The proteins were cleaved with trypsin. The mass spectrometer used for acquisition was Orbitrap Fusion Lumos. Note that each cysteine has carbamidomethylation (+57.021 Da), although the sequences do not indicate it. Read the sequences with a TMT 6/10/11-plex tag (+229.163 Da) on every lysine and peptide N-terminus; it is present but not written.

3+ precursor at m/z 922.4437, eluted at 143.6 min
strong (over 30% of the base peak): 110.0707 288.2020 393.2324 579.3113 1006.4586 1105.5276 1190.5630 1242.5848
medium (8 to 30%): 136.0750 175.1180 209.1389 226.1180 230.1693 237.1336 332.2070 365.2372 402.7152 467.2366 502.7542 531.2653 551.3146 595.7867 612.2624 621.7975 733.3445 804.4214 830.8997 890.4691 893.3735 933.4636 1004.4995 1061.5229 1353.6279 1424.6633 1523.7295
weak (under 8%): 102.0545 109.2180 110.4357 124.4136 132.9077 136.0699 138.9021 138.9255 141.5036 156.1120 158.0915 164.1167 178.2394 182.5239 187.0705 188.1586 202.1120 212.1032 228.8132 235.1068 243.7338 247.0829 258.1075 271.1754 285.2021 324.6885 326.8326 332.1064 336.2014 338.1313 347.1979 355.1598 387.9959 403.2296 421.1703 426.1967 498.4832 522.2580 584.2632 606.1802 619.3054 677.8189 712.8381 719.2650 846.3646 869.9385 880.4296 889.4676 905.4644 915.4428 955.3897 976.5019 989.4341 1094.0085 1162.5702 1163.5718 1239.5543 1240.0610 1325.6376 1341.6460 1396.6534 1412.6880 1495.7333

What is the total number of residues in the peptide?
The peptide has 21 residues.

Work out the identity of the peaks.
102.05 (imm. E), 110.07 (imm. H), 136.08 (imm. Y), 158.09 (y1-NH3), 175.12 (y1), 187.07 (internal GE), 209.14 (internal VH-CO), 226.12 (internal PQ), 230.17 (cleaved tag), 235.11 (internal YA), 237.13 (internal VH), 258.11 (internal QE), 271.18 (y2-NH3), 288.20 (y2), 332.11 (internal SED), 336.20 (internal VHV), 355.16 (internal PQE), 365.24 (a1), 393.23 (b1), 403.23 (y3), 421.17 (internal AGEY), 426.20 (internal PQEA), 551.31 (a2), 579.31 (b2), 612.26 (internal PQEAGE), 619.31 (y5), 621.80 (y10++), 733.34 (y6), 804.42 (b4), 830.90 (b12++), 880.43 (b13++), 893.37 (y7), 905.46 (a5), 933.46 (b5), 976.50 (a6), 989.43 (y8-NH3), 1004.50 (b6), 1006.46 (y8), 1061.52 (b7), 1094.01 (y19++), 1105.53 (y9), 1162.57 (a8), 1163.57 (a8 isotope), 1190.56 (b8), 1239.55 (b19++), 1240.06 (b19++ isotope), 1242.58 (y10), 1325.64 (a9), 1341.65 (y11), 1353.63 (b9), 1412.69 (y12), 1424.66 (b10), 1495.73 (a11), 1523.73 (b11)

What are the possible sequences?
YWPQEAGEYAVHVLCNSEDIR
Assignment confidence: secure, 99%

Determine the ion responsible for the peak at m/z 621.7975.
mz=621.7975; ion=y10++; description=the last 10 residues (HVLCNSEDIR), charge 2+

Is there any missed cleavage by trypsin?
None present.

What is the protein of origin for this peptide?
Calponin-homology (CH) domain-containing protein (FLNA, A0ABI7VSR4), residues 635 to 655.